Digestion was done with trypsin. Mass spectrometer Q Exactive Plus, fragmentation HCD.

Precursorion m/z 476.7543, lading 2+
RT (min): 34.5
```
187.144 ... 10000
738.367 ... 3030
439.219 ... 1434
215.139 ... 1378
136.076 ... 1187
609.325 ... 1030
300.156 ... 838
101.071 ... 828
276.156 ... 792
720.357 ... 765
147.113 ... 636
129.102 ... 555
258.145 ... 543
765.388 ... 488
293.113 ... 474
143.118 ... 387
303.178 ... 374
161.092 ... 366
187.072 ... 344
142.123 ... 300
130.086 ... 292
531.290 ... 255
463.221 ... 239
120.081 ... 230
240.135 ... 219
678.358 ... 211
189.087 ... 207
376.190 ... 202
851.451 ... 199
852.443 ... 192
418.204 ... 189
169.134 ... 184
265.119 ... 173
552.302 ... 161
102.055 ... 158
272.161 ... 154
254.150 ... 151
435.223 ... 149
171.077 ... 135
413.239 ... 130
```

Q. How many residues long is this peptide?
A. 8 residues in total.

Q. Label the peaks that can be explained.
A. y1 147.113 | y2 276.156 | y3 439.219 | y4 552.302 | y5 609.325 | y6 738.367 | y7 851.451 | b2 215.139 | y1-H2O 129.102 | y1-NH3 130.086 | y2-H2O 258.145 | y6-H2O 720.357 | a2 187.144 | int. EG 187.072 | int. YE-CO 265.119 | int. YE 293.113 | int. IEG 300.156 | int. IEGI 413.239 | int. EGIY 463.221 | immonium E 102.055 | immonium Y 136.076

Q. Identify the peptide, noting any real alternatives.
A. TIEGIYEK
Estimated confidence: 99%
Looks chimeric with: TSSFLDQR (2+, m/z 477.24): b2 189.087 | y2 303.178 | y3 418.204 | y4 531.290 | y5 678.358 | y6 765.388